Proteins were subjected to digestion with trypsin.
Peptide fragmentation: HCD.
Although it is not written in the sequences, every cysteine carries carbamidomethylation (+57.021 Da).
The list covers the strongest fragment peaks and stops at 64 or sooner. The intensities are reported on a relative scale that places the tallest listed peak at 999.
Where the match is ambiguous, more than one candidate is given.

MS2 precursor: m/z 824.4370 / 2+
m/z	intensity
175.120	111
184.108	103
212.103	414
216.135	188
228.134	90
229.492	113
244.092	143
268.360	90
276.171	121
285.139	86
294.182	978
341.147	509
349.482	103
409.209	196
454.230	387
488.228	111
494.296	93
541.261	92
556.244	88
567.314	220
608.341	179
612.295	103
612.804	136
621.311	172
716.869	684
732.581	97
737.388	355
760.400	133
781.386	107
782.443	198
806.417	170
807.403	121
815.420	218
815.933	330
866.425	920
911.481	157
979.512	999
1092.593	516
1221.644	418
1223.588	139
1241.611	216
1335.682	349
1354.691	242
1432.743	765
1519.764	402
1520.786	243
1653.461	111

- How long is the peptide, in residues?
  Its length is 14 residues.

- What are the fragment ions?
  294.182	y2+ +FK
494.296	y4+ +SI
608.341	y5+ +N
737.388	y6+ +E
866.425	y7+ +E
979.512	y8+ +I
1092.593	y9+ +L
1221.644	y10+ +E
1335.682	y11+ +N
1432.743	y12+ +P
716.869	y12++
1519.764	y13+ +S
760.400	y13++
216.135	b2+ +KS
782.443	b7+
911.481	b8+ +E
1241.611	b11+ +ENS
621.311	b11++
1354.691	b12+ +I
276.171	y2-H2O+
1223.588	b11-H2O+
612.295	b11-H2O++
815.420	precursor-H2O++
815.933	precursor-NH3++
184.108	internal-PN-CO
212.103	internal-PN
244.092	internal-NE
341.147	internal-PNE
454.230	internal-PNEL
567.314	internal-PNELI

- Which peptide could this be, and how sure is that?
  {"KSPNELIEENSIFK": "firm"}

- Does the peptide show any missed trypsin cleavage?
  1 missed: after K1.

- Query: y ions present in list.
  y2, y4, y5, y6, y7, y8, y9, y10, y11, y12 and y13.

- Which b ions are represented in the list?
  b2, b7, b8, b11 and b12.

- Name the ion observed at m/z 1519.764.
  The peak at m/z 1519.764 is assigned to y13+, which represents the last 13 residues (SPNELIEENSIFK), charge 1+.